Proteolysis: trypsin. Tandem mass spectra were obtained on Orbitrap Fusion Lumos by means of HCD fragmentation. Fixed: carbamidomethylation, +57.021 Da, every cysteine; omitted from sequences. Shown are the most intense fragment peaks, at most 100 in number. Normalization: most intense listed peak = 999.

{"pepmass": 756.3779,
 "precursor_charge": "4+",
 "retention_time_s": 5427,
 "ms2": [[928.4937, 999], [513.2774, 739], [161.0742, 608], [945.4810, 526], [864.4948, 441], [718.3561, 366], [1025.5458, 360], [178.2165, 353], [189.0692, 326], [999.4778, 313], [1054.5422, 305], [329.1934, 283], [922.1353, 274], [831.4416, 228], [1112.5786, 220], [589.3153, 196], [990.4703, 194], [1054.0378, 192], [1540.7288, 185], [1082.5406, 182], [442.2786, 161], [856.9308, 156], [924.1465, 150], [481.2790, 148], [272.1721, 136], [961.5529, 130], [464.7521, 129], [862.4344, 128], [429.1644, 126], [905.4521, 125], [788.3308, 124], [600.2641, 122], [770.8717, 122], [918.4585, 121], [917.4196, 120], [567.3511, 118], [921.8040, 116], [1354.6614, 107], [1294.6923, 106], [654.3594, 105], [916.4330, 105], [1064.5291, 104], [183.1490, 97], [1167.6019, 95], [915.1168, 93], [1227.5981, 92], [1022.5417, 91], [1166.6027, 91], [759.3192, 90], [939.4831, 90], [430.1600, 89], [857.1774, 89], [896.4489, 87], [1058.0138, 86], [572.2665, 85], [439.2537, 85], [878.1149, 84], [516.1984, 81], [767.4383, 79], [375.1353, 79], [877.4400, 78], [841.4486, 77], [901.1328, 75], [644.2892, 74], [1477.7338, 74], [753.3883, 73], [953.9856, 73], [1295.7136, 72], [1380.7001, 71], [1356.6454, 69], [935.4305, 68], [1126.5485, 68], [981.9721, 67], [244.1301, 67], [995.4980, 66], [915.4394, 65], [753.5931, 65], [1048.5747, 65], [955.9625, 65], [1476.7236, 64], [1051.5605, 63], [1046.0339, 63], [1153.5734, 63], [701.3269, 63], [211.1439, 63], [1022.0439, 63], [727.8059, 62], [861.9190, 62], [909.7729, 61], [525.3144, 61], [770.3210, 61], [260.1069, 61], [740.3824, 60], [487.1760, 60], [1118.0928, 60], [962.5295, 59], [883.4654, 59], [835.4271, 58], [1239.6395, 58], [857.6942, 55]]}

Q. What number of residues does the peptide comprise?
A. 28 residues in total.

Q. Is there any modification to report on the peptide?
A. Yes, this peptide carries oxidation on M24.

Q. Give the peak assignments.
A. 928.4937 is y8, 513.2774 is y9++, 161.0742 is a2, 945.4810 is y26+++, 864.4948 is y8-CH4SO, 718.3561 is y6, 1025.5458 is y9, 189.0692 is b2, 999.4778 is b19++, 1054.5422 is y19++ isotope, 329.1934 is y3, 922.1353 is y25+++ isotope, 831.4416 is y7, 1112.5786 is y10, 589.3153 is y5, 990.4703 is b19-H2O++, 1054.0378 is y19++, 1540.7288 is y14, 442.2786 is y4, 481.2790 is y9-CH4SO++, 272.1721 is y2, 961.5529 is y9-CH4SO, 464.7521 is y8++, 429.1644 is internal-PSED, 788.3308 is b8, 770.8717 is y14++, 567.3511 is internal-PIIDK, 921.8040 is y25+++, 1354.6614 is b13, 654.3594 is y6-CH4SO, 183.1490 is internal-PI-CO, 1227.5981 is y11, 1022.5417 is y19-CH4SO++ isotope, 430.1600 is internal-ADQD, 439.2537 is internal-PIID, 516.1984 is internal-PSEDS, 767.4383 is y7-CH4SO, 375.1353 is b4, 1356.6454 is y12, 1126.5485 is b11, 244.1301 is internal-DK, 1048.5747 is y10-CH4SO, 955.9625 is b18++, 701.3269 is y6-NH3, 211.1439 is internal-PI, 1022.0439 is y19-CH4SO++, 525.3144 is y5-CH4SO, 770.3210 is b8-H2O, 260.1069 is b3, 740.3824 is parent-CH4SO++++, 1118.0928 is y20++, 883.4654 is y24+++, 1239.6395 is b12

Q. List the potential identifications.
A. GMADQDGLKPIIDKPSEDSPPLEM[Oxidation]LGPR
Confidence: very strong, 99%

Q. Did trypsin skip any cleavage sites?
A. No missed cleavages.

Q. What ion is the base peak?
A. At m/z 928.4937: y8, corresponding to the last 8 residues (PLEMLGPR), charge 1+.

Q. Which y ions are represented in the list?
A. y2, y3, y4, y5, y6, y7, y8, y9, y10, y11, y12, y14, y19, y20, y24, y25 and y26.